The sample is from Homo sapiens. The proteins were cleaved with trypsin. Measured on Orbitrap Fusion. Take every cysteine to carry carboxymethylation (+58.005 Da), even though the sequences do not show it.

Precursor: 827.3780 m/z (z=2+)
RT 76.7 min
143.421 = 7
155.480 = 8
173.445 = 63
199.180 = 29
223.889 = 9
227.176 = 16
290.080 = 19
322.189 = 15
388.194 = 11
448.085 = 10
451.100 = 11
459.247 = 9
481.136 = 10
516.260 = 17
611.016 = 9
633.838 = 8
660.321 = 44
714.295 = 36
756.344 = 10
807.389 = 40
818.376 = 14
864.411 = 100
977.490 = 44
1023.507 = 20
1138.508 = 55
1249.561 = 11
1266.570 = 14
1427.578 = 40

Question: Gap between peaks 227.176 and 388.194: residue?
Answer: They sit 161.018 apart, and that matches cysteine (C) with carboxymethylation (residue mass 161.015).

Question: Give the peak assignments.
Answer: y2 322.189 | y3 459.247 | y4 516.260 | y6 660.321 | y7 807.389 | y8 864.411 | y9 977.490 | y11 1266.570 | y12 1427.578 | y12 2+ 714.295 | b2 227.176 | b3 388.194 | b10 1138.508 | y11-NH3 1249.561 | a2 199.180 | p-H2O 2+ 818.376 | internal CQ 290.080

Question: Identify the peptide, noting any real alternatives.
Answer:
#1 LLCQCLGFGSGHFR 99%

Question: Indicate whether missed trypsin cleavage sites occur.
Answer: Missed cleavages: none.

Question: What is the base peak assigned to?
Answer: m/z 864.411 corresponds to y8, i.e. the last 8 residues (GFGSGHFR), charge 1+.